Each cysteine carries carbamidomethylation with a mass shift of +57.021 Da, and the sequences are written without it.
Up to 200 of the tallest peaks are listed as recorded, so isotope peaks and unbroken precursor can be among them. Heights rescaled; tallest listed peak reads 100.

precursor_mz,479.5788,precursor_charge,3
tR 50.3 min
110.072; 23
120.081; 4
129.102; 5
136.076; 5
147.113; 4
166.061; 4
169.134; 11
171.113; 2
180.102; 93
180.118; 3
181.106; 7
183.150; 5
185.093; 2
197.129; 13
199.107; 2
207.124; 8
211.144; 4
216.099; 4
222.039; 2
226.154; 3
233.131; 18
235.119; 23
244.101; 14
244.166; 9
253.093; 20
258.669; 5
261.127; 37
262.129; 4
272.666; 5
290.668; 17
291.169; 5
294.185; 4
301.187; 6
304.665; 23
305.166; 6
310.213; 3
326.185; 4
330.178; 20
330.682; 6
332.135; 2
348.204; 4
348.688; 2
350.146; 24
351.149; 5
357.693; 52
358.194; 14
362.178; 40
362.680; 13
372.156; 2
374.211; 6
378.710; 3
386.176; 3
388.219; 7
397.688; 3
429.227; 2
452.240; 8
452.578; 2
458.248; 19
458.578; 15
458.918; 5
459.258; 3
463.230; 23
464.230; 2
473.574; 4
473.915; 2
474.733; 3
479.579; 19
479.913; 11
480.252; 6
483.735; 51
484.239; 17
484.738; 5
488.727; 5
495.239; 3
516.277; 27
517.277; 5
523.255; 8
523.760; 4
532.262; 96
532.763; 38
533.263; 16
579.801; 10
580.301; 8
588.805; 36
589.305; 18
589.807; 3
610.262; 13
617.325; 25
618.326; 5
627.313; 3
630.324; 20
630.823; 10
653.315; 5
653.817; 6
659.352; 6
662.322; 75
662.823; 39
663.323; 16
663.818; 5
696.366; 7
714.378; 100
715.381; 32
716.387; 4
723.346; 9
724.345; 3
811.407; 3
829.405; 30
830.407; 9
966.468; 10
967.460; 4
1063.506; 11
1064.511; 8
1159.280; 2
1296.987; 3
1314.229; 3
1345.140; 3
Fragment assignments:
147.113 y1
244.166 y2
301.187 y3
388.219 y4
516.277 y6
617.325 y7
714.378 y8
357.693 y8 2+
829.405 y9
966.468 y10
483.735 y10 2+
532.262 y11 2+
588.805 y12 2+
662.322 y13 2+
261.127 b2
374.211 b3
304.665 b5 2+
723.346 b6
362.178 b6 2+
129.102 y1-H2O
226.154 y2-H2O
696.366 y8-H2O
348.688 y8-H2O 2+
474.733 y10-H2O 2+
523.255 y11-H2O 2+
579.801 y12-H2O 2+
630.324 y13-CH4SO 2+
653.315 y13-H2O 2+
197.129 b2-CH4SO
310.213 b3-CH4SO
659.352 b6-CH4SO
233.131 a2
458.248 parent-CH4SO 3+
473.574 parent-H2O 3+
479.579 parent 3+
171.113 int PT-CO
183.150 int LP-CO
199.107 int PT
207.124 int PH-CO
211.144 int LP
216.099 int GAS
235.119 int PH
253.093 int HD
348.204 int LPH
350.146 int PHD
463.230 int LPHD
495.239 int M(+15.99)LPH
110.072 H immonium
262.129 b2 isotope
305.166 b5 2+ isotope
351.149 int PHD isotope
358.194 y8 2+ isotope
362.680 b6 2+ isotope
458.578 parent-CH4SO 3+ isotope
464.230 int LPHD isotope
479.913 parent 3+ isotope
480.252 parent 3+ 2nd isotope
484.239 y10 2+ isotope
484.738 y10 2+ 2nd isotope
517.277 y6 isotope
523.760 y11-H2O 2+ isotope
532.763 y11 2+ isotope
533.263 y11 2+ 2nd isotope
580.301 y12-H2O 2+ isotope
589.305 y12 2+ isotope
589.807 y12 2+ 2nd isotope
618.326 y7 isotope
630.823 y13-CH4SO 2+ isotope
653.817 y13-H2O 2+ isotope
662.823 y13 2+ isotope
663.323 y13 2+ 2nd isotope
663.818 y13 2+ 3rd isotope
715.381 y8 isotope
716.387 y8 2nd isotope
724.345 b6 isotope
830.407 y9 isotope
Call: IM(+15.99)LPHDPTGASGPK
How sure: firm, 99%
Could also be: none close
Mass error: +1.1 ppm
Observed mass: 1435.715 Da

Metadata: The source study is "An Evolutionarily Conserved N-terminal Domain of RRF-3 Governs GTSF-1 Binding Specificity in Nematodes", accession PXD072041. The study covers Caenorhabditis briggsae and Pristionchus pacificus. Conditions of this sample: material: whole animals (gravid adults); genotype: wild type; treatment: IgG control (rabbit IgG); time: adult; extract: immunoprecipitation. Proteolysis was carried out with trypsin. Instrument: Q Exactive Plus; fragmentation: HCD.